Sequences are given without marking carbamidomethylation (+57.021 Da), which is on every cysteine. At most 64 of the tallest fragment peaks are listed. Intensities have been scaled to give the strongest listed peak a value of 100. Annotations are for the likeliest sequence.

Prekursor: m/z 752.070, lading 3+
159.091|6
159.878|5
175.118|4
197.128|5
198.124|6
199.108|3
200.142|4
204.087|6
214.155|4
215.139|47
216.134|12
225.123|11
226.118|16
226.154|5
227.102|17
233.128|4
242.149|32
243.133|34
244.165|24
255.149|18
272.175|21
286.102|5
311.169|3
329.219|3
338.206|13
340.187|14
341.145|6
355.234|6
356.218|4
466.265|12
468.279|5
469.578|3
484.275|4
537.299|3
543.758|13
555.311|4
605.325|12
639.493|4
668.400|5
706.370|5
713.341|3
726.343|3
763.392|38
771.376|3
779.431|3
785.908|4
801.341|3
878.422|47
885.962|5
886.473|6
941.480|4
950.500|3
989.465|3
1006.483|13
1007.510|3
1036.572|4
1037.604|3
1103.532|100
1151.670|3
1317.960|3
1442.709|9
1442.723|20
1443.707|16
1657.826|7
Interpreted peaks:
  605.33 y5+
  706.37 y6+ +T
  763.39 y7+ +G
  878.42 y8+ +D
  1006.48 y9+ +Q
  1103.53 y10+ +P
  1442.71 y13+ +PEL
  785.91 y14++ +K
  1657.83 y15+ +S
  885.96 y16++ +L
  243.13 b2+ +EL
  356.22 b3+ +L
  484.28 b4+ +Q
  1151.67 b10+
  989.47 y9-NH3+
  543.76 y10-NH3++
  713.34 y13-NH3++
  941.48 y17-NH3++
  225.12 b2-H2O+
  338.21 b3-H2O+
  466.27 b4-H2O+
  215.14 a2+
  198.12 internal PQ-CO
  199.11 internal PE-CO
  214.16 internal LQ-CO
  216.13 internal SK
  226.12 internal PQ
  226.15 internal KP
  227.10 internal PE
  242.15 internal LQ
  329.22 internal LSK
  340.19 internal PEL
  341.15 internal PQD
  355.23 internal LLQ
  468.28 internal KPEL
ID: ELLQLSKPELPQDGTSTLRE
Est. probability: 0.99
Other possibilities: nothing close
PTMs: none
Cleavages seen: 12 of 19
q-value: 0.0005
Residues the ladder does not order: E1-L2, P8-L10, S16-E20

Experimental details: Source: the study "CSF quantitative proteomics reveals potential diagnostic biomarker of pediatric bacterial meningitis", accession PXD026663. The sample was obtained from Homo sapiens. Recorded for this sample: material: cerebrospinal fluid. Proteolytic enzyme: trypsin. MS instrument: Q Exactive. Note that fragments of known charge are reported as if singly charged.